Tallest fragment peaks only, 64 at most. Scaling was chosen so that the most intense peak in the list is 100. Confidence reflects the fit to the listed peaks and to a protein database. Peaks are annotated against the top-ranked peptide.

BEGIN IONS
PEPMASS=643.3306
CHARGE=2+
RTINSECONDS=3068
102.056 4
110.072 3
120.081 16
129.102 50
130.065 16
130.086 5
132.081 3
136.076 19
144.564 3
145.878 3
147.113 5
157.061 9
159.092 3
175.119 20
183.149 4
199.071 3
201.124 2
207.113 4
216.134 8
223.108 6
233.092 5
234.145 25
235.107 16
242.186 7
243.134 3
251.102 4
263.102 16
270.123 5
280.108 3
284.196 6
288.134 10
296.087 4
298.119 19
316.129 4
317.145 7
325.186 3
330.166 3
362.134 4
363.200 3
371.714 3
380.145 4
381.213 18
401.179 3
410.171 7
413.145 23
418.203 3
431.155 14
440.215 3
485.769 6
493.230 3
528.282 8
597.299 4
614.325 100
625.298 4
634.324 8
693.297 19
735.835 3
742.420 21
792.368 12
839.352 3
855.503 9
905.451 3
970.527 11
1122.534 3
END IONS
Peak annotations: y1 175.119, y3 418.203, y5 614.325, y6 742.420, y6++ 371.714, y7 855.503, y8 970.527, y8++ 485.769, b2 316.129, b3 431.155, y3-NH3 401.179, y5-NH3 597.299, y6-NH3++ 363.200, b2-H2O 298.119, b3-H2O 413.145, a1 102.056, a2 288.134, parent-H2O++ 634.324, internal LK 242.186, internal PVQ 325.186, internal PVQD 440.215, imm(W) 159.092
Plausible peptides:
1. EWDLKPVQDR [99%]
Calculated monoisotopic mass: 1284.6463 Da; Neutral mass: 1284.647 Da

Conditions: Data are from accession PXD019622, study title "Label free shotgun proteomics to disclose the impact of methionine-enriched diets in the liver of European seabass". The sample originates from Dicentrarchus labrax. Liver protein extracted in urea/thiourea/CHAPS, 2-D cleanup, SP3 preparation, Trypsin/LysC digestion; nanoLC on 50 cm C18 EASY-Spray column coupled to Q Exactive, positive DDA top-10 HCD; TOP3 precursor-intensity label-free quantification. Conditions of this sample: material: liver; time: 85 days of feeding. Enzymatic digestion was performed using trypsin. Spectra from Q Exactive.